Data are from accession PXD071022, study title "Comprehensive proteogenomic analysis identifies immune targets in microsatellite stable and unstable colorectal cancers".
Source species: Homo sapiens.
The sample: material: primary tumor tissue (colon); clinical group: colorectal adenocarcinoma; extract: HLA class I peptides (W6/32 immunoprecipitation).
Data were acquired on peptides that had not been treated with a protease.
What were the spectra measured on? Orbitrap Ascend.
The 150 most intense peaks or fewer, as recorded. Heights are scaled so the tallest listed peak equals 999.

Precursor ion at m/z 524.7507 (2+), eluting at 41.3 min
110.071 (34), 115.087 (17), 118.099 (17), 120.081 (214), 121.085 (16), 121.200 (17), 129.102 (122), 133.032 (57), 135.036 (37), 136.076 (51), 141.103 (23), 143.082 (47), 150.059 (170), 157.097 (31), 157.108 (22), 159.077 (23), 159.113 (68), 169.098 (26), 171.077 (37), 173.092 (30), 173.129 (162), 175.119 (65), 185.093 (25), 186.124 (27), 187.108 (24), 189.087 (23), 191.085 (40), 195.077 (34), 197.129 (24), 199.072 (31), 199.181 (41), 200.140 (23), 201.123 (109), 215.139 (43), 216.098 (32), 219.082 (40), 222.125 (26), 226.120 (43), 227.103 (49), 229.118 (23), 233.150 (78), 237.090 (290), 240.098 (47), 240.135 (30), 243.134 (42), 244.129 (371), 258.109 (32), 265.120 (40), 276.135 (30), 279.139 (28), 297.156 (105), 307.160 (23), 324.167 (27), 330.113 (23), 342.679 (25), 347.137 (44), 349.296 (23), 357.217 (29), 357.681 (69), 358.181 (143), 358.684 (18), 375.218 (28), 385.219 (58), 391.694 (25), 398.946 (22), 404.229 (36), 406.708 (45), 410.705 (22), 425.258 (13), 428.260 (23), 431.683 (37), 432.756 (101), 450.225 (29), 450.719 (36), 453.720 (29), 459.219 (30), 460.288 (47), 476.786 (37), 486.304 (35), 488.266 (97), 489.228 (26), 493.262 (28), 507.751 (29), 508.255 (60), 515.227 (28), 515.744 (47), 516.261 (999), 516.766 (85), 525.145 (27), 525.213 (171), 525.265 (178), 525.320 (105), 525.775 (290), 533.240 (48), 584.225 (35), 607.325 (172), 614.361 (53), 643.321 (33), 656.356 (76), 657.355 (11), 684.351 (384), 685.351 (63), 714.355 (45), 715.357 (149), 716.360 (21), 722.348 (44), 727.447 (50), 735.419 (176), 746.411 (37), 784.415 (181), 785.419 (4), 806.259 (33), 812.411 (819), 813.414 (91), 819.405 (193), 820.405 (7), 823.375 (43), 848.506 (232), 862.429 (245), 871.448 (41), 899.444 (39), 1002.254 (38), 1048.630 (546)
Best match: REVMPAQSM [0.99]
Theoretical neutral mass: 1047.4841 Da | Precursor mass error: +2.6 ppm | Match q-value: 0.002 | Measured neutral mass: 1047.487 Da
Ion assignments: 150.059: y1, 219.082: y2-H2O, 237.090: y2, 297.156: internal PAQ, 307.160: b5²⁺, 342.679: b6²⁺, 347.137: y3-H2O, 385.219: b3, 406.708: b7²⁺, 450.225: b8²⁺, 488.266: a4, 515.227: y5-H2O, 515.744: precursor-H2O²⁺, 516.261: b4, 533.240: y5, 656.356: a6, 657.355: a6 M+1, 684.351: b6, 685.351: b6 M+1, 784.415: a7, 785.419: a7 M+1, 812.411: b7, 813.414: b7 M+1, 871.448: a8, 899.444: b8